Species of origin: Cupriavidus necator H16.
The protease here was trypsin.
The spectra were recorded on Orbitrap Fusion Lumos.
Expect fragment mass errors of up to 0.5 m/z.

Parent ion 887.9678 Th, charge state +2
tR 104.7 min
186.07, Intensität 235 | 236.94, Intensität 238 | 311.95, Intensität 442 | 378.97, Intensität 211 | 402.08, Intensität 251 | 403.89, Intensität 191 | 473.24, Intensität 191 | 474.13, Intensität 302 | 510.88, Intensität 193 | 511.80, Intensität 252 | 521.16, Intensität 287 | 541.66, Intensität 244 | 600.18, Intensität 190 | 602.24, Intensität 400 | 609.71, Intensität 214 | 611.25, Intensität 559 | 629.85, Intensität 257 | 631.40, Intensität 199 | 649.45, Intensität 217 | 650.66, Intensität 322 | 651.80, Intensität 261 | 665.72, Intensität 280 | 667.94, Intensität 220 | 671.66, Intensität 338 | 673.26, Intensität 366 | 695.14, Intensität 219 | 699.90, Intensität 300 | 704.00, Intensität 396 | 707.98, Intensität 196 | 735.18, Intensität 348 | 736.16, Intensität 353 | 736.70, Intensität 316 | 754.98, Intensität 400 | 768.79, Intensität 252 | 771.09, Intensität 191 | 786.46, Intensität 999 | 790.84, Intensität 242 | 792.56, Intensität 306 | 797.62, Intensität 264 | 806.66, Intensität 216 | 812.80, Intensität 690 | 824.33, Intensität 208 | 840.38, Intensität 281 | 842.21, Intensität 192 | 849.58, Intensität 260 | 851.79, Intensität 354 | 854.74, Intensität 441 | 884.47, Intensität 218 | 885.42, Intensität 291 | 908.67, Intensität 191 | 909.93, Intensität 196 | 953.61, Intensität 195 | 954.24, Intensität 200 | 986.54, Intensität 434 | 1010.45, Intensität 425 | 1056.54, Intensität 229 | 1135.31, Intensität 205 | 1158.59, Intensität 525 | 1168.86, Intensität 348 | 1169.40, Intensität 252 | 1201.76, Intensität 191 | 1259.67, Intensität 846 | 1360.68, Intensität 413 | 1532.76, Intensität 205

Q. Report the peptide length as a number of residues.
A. The peptide is 18 residues long.

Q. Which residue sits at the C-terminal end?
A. Arginine, written R.

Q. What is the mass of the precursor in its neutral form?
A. 1773.921 Da, which is the difference m/z − 1.00728 multiplied by 2.

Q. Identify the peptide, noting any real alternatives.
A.
1) NAGDGTTTATVLAQSIVR, probability 99%

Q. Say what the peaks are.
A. 186.07 (b2) | 474.13 (y4) | 600.18 (b7-NH3) | 602.24 (y5) | 673.26 (y6) | 786.46 (y7) | 885.42 (y8) | 986.54 (y9) | 1158.59 (y11) | 1259.67 (y12) | 1360.68 (y13) | 1532.76 (y15)

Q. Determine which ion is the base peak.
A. m/z 786.46 = y7; the last 7 residues (LAQSIVR), charge 1+.

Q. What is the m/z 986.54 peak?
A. The ion y9 accounts for m/z 986.54: the last 9 residues (TVLAQSIVR), charge 1+.